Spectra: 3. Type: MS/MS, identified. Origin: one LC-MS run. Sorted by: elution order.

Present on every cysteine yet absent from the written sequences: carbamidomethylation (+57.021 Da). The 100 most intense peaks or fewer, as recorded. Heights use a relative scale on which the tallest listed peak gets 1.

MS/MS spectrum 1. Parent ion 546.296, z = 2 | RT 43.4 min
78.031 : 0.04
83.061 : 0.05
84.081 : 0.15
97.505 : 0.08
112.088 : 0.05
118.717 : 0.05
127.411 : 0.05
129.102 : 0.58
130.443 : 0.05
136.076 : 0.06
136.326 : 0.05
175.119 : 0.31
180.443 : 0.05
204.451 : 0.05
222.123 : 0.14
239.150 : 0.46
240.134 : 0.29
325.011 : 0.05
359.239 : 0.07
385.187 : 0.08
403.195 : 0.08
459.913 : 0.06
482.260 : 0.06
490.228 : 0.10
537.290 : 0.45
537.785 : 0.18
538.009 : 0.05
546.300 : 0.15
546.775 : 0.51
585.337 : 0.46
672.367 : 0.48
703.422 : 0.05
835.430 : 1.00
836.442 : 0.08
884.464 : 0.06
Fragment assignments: immonium K-NH3 = 84.081 | immonium R-NH3 = 112.088 | immonium Y = 136.076 | y1 = 175.119 | b2-H2O = 239.150 | b2-NH3 = 240.134 | y3 = 359.239 | b3-NH3 = 403.195 | y8^2 = 482.260 | b4-NH3 = 490.228 | precursor-H2O^2 = 537.290 | precursor-NH3^2 = 537.785 | y5 = 585.337 | y6 = 672.367 | y7 = 835.430
Suggested sequence: QKYSPEALR
Match probability: 99%

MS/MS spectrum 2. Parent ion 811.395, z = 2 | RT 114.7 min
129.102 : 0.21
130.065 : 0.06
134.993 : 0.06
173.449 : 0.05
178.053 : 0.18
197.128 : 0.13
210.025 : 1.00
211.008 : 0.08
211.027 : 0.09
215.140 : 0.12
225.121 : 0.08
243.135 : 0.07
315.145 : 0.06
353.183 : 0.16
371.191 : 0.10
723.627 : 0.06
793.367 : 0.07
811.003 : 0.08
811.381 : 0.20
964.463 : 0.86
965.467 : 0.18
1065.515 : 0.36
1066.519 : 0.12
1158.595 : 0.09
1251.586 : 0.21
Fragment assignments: a2 = 215.140 | b2-H2O = 225.121 | b2 = 243.135 | int QW = 315.145 | b3-H2O = 353.183 | b3 = 371.191 | y7 = 964.463 | y7 13C = 965.467 | y8 = 1065.515 | y8 13C = 1066.519 | y9 = 1251.586
Suggested sequence: ELQWTPQQLCYR
Match probability: 90%

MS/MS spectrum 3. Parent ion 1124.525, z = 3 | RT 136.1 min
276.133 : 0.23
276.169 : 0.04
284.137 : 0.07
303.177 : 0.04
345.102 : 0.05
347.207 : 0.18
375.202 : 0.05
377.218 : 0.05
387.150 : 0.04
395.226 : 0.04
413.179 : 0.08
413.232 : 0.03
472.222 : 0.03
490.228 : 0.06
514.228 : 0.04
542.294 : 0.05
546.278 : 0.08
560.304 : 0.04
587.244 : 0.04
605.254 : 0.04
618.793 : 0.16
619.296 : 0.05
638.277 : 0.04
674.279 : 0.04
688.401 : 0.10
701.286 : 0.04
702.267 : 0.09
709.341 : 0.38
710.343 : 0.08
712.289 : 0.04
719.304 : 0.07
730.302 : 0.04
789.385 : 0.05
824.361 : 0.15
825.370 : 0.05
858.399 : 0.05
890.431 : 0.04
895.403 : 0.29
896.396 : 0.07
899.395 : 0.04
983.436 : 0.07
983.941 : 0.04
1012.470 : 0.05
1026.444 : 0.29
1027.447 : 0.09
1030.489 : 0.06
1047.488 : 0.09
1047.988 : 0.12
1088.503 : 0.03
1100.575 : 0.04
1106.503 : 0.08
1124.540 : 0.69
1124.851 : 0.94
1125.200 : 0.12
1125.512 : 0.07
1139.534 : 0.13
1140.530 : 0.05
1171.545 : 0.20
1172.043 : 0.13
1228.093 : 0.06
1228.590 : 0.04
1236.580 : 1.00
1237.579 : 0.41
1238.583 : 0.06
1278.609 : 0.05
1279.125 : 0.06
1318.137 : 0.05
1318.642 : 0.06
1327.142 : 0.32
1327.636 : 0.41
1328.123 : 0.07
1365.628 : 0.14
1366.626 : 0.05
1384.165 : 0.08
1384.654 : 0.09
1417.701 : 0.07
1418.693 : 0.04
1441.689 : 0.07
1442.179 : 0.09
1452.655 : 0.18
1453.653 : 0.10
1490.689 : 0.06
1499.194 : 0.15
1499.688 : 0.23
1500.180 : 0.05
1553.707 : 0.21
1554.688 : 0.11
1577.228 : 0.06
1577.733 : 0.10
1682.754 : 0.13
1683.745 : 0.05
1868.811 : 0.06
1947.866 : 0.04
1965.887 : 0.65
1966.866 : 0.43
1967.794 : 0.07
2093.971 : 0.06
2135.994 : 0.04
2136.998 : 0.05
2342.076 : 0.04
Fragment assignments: b3 = 276.133 | int FK = 276.169 | int PW = 284.137 | y2 = 303.177 | int DDN = 345.102 | a4 = 347.207 | b4 = 375.202 | int TFK = 377.218 | int GVDD = 387.150 | int PWE = 413.179 | b5-H2O = 472.222 | b5 = 490.228 | int PWET = 514.228 | y4 = 546.278 | int PTITF = 560.304 | b6-H2O = 587.244 | b6 = 605.254 | y10^2 = 618.793 | y10^2 13C = 619.296 | int PTITFK = 688.401 | b7-H2O = 701.286 | b7-NH3 = 702.267 | y5 = 709.341 | y5 13C = 710.343 | b7 = 719.304 | int PWETSE = 730.302 | y6 = 824.361 | y6 13C = 825.370 | y7 = 895.403 | b9-H2O = 899.395 | y16^2 = 983.436 | y16^2 13C = 983.941 | b10-H2O = 1012.470 | y8 = 1026.444 | y8 13C = 1027.447 | b10 = 1030.489 | y17^2 = 1047.488 | y17^2 13C = 1047.988 | y9 = 1139.534 | y9 13C = 1140.530 | y19^2 = 1171.545 | y19^2 13C = 1172.043 | y20^2 = 1228.093 | y20^2 13C = 1228.590 | y10 = 1236.580 | y10 13C = 1237.579 | y10 13C2 = 1238.583 | b12 = 1278.609 | y22-H2O^2 = 1318.137 | y22-H2O^2 13C = 1318.642 | y22^2 = 1327.142 | y22^2 13C = 1327.636 | y11 = 1365.628 | y11 13C = 1366.626 | y23^2 = 1384.165 | y24^2 = 1441.689 | y24^2 13C = 1442.179 | y12 = 1452.655 | y12 13C = 1453.653 | y25-NH3^2 = 1490.689 | y25^2 = 1499.194 | y25^2 13C = 1499.688 | y25^2 13C2 = 1500.180 | y13 = 1553.707 | y27^2 = 1577.228 | y27^2 13C = 1577.733 | y14 = 1682.754 | y14 13C = 1683.745 | y15 = 1868.811 | y16-H2O = 1947.866 | y16 = 1965.887 | y17 = 2093.971 | b19 = 2135.994 | b19 13C = 2136.998 | y19 = 2342.076
Suggested sequence: FAGVDDNPTITFKPWETSEPLMADYGWQR
Match probability: 99%

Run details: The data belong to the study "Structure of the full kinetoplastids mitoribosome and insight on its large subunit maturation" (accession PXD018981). Species listed for the study: Leishmania tarentolae and Trypanosoma cruzi cruzi. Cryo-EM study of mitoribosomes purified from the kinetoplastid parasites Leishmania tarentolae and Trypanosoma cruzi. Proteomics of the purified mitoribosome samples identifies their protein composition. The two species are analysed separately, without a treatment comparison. For digestion, trypsin was used. Note that the instrument was Q Exactive.